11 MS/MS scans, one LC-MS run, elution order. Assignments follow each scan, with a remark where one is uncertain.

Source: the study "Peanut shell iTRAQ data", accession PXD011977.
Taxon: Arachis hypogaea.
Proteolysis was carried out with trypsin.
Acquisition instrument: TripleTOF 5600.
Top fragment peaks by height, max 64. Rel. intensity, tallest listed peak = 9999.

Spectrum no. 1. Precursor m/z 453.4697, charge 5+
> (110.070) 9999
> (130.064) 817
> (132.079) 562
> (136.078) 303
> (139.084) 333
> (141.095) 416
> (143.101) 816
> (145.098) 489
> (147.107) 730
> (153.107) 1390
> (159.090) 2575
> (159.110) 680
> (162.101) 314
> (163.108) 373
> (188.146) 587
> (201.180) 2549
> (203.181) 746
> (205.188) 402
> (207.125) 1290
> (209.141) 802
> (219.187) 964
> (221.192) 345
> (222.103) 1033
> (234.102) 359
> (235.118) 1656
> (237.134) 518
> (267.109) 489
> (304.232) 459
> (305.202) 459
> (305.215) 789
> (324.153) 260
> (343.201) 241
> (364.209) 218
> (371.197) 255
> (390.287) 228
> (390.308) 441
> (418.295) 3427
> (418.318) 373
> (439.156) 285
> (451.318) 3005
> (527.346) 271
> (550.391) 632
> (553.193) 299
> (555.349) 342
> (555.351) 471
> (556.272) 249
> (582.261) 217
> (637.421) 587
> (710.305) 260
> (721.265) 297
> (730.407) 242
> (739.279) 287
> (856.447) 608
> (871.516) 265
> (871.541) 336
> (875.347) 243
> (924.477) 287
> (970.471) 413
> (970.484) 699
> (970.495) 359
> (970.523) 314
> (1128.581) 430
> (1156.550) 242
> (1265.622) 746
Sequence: unassigned

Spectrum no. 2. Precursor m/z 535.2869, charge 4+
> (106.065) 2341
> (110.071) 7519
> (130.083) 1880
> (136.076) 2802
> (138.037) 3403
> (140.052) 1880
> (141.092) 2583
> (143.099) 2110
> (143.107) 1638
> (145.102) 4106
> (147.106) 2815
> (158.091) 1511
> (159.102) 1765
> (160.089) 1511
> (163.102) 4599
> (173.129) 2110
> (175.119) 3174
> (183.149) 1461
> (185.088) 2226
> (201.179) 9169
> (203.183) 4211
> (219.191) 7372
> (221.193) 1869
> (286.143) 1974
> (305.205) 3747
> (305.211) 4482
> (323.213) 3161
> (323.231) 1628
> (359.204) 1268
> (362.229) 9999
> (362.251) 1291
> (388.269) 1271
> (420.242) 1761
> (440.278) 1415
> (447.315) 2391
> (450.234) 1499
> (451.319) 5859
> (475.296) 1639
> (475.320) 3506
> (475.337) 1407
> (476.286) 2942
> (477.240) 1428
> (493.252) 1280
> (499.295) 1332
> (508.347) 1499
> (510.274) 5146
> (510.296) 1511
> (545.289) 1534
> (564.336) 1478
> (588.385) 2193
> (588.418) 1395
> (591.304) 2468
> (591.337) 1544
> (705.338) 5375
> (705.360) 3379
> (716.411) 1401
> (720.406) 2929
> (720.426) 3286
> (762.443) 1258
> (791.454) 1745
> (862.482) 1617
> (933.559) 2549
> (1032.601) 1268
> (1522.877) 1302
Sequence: [+304.2054]-GNNNVTTTVAAAPIPTHR (about even, 40%)
Peak identities: b1+ at 362.23, H immonium at 110.07, y4+ at 510.27, cleaved tag at 305.21, y1+ at 175.12, b2+ at 476.29, y6+ at 720.41, y7+ at 791.45, y8+ at 862.48, y1-NH3+ at 158.09, y4-NH3+ at 493.25, y10+ at 1032.60

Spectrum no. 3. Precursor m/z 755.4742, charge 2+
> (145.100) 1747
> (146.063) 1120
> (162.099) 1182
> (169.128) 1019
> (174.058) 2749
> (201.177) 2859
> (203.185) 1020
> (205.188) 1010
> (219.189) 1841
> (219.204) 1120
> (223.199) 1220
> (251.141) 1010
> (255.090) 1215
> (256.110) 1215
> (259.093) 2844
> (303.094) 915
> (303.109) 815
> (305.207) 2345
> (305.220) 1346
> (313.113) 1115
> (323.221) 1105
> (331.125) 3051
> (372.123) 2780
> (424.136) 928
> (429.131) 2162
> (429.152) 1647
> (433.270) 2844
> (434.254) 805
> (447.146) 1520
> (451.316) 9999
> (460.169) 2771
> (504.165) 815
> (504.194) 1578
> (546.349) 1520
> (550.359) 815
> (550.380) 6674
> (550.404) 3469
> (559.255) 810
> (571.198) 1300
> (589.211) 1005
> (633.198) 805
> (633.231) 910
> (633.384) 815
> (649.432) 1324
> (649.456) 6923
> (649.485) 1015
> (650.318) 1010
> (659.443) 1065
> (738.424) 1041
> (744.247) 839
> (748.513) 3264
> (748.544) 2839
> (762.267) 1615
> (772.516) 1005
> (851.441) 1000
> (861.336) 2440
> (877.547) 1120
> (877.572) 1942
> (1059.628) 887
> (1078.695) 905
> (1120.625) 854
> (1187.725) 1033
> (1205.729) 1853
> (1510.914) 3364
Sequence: [+304.2054]-QLILSAEK[+304.2054] (less likely, 35%)
Peak identities: y1+ at 451.32, b1+ at 433.27, b2+ at 546.35, b3+ at 659.44, y4+ at 738.42, b4+ at 772.52, b7+ at 1059.63, y3-H2O+ at 633.38

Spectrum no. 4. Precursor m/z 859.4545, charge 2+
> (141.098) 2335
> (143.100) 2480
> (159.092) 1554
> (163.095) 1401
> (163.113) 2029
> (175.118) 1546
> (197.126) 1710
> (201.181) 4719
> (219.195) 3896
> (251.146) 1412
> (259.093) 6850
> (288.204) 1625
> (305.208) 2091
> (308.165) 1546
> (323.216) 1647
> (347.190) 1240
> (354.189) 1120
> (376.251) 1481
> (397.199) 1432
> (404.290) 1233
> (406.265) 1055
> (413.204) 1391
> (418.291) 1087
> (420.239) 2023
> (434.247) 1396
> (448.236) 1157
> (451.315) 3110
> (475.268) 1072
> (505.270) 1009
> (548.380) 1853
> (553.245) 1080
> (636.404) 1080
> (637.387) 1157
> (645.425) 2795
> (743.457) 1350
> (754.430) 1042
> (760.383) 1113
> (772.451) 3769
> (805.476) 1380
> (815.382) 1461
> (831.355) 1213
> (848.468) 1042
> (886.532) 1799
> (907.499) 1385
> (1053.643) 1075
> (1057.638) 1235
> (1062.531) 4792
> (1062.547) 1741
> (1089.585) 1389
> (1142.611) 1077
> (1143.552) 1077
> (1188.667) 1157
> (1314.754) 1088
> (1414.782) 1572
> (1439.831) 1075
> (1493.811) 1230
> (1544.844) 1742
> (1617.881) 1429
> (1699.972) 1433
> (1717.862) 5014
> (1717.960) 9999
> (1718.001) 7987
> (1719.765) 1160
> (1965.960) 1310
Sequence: none found

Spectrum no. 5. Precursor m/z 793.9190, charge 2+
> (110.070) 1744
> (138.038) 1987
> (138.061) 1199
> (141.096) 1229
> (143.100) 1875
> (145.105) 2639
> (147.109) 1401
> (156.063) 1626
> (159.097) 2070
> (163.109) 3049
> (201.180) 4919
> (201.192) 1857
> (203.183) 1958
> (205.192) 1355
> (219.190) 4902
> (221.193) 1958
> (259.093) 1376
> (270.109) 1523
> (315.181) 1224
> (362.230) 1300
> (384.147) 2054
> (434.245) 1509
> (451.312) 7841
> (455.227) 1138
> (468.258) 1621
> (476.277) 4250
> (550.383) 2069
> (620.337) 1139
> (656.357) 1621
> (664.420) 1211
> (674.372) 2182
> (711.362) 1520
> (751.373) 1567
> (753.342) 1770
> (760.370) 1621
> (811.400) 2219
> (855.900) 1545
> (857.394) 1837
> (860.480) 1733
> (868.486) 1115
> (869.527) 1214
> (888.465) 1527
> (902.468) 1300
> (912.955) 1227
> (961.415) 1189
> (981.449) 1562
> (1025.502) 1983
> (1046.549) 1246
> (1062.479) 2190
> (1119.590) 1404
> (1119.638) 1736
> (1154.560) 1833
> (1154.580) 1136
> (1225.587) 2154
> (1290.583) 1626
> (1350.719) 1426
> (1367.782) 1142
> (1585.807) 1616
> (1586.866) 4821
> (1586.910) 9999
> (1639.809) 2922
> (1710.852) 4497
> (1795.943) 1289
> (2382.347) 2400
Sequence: unassigned

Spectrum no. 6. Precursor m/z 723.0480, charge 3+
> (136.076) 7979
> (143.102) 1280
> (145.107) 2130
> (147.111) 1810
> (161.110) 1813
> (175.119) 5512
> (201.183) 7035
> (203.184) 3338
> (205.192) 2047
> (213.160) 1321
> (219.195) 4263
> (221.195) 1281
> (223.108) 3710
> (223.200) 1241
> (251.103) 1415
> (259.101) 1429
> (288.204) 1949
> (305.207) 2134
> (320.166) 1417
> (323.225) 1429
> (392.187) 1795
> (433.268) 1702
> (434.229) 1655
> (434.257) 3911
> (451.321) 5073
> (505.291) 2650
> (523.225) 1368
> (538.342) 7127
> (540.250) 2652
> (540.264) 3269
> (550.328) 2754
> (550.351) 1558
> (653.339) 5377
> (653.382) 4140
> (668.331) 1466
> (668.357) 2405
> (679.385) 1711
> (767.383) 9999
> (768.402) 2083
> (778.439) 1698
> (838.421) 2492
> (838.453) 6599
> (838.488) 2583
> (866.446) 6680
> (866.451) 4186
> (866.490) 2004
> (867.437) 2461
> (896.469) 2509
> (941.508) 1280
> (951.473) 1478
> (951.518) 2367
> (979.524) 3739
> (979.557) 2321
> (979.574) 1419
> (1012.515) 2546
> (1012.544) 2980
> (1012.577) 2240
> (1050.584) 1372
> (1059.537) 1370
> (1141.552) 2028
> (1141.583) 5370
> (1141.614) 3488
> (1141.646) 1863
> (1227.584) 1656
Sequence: unassigned
Part of the spectrum fits: [+304.2054]-EAYVEYVLR, charge 2, m/z 723.40; its peaks: y1+ at 175.12, y2+ at 288.20, b2+ at 505.29, b3+ at 668.36, b5+ at 896.47, y7+ at 941.51, y8+ at 1012.54, b6+ at 1059.54

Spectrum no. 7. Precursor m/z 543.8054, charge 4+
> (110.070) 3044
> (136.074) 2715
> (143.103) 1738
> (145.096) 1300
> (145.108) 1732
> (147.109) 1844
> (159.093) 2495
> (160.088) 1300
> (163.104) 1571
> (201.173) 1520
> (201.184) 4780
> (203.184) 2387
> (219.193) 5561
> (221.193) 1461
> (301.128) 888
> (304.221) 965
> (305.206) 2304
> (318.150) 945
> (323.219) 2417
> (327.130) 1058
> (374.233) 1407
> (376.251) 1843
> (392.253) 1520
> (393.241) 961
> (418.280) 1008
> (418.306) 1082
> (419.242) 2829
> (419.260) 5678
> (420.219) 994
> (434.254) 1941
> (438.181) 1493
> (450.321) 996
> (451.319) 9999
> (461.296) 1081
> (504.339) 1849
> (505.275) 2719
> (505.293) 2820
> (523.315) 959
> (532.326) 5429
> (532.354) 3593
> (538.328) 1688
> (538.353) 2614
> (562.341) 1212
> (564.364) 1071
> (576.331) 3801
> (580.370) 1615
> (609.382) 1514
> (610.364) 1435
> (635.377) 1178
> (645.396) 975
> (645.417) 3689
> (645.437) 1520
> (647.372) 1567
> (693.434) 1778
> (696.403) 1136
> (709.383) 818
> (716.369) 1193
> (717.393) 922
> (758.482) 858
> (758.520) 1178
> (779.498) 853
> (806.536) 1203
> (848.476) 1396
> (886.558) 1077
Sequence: unknown

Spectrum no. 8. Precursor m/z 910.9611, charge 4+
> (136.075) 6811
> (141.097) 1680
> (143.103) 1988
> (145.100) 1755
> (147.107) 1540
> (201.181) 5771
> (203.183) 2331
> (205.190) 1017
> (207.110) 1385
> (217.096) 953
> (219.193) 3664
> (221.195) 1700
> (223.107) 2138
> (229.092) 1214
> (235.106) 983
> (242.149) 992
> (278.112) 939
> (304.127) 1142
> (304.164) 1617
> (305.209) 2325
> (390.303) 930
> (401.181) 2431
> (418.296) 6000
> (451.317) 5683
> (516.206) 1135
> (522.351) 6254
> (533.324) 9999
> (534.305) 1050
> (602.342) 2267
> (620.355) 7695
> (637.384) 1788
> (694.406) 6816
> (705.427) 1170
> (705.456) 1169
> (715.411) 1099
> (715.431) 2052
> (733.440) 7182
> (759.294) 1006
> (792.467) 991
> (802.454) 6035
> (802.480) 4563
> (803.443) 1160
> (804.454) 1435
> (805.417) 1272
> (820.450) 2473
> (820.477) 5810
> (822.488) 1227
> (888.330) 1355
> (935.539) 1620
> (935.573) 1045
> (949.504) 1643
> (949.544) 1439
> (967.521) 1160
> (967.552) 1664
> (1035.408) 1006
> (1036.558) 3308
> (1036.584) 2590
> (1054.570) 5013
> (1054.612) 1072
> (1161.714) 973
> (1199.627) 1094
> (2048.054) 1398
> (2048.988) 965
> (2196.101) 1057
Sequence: not identified

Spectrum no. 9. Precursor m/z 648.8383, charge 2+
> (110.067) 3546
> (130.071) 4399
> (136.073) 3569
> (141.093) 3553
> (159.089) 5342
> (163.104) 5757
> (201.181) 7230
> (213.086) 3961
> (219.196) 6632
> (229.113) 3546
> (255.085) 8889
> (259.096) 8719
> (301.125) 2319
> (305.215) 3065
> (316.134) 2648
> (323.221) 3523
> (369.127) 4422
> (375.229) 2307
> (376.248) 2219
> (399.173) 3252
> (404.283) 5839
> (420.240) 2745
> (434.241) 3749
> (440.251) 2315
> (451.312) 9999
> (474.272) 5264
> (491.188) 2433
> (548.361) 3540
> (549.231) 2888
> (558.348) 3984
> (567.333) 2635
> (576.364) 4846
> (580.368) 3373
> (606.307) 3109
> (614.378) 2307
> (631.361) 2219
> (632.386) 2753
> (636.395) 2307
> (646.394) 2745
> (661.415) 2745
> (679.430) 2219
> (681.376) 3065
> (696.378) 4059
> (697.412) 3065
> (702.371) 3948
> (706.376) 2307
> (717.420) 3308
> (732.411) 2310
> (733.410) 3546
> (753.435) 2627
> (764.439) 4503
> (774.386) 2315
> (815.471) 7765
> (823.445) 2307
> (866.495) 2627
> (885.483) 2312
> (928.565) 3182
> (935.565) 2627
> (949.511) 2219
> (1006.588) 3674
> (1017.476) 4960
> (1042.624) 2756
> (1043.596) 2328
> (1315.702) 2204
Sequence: unassigned

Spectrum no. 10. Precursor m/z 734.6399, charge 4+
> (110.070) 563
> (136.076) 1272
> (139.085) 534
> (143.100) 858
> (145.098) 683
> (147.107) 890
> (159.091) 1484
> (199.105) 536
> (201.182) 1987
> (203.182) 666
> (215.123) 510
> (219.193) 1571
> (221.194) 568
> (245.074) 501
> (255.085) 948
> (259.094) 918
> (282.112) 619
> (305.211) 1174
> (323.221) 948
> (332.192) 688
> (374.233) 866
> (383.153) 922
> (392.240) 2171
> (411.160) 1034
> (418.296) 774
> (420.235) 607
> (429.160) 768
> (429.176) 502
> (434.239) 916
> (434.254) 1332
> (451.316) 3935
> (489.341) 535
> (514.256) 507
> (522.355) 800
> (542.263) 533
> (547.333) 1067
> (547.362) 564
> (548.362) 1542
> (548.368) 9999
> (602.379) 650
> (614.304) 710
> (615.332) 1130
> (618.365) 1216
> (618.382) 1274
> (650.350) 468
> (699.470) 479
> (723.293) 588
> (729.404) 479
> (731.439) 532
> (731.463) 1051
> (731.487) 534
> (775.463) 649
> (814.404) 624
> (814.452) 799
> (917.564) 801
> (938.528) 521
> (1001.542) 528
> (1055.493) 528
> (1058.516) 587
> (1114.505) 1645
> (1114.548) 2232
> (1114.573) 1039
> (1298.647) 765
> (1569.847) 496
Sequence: [+304.2054]-ELIDYLEVSENDFRGDLTAK[+304.2054] (more likely than not, 80%)
Peak identities: y1+ at 451.32, b1+ at 434.25, Y immonium at 136.08, cleaved tag at 305.21, b2+ at 547.33, y2+ at 522.36, b4+ at 775.46, b5+ at 938.53, y11+ at 1569.85

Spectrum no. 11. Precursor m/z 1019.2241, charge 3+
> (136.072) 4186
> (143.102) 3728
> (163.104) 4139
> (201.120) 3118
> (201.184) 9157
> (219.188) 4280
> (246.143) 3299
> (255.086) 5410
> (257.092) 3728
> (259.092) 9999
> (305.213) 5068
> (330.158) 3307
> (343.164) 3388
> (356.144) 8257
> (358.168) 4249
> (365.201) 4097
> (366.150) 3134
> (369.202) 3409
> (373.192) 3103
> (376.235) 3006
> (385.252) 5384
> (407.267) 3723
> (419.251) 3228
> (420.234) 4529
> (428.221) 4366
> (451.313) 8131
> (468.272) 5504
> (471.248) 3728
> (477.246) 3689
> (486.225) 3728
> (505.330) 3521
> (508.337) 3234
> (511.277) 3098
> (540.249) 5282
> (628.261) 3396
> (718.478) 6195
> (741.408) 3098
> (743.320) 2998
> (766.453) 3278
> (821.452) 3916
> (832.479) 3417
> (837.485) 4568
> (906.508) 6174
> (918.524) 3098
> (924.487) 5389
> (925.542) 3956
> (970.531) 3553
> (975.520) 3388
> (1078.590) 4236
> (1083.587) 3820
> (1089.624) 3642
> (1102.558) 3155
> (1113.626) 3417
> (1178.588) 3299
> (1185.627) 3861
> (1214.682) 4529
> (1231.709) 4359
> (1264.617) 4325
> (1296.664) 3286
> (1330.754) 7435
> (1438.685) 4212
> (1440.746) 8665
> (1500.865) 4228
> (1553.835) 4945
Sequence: no reliable match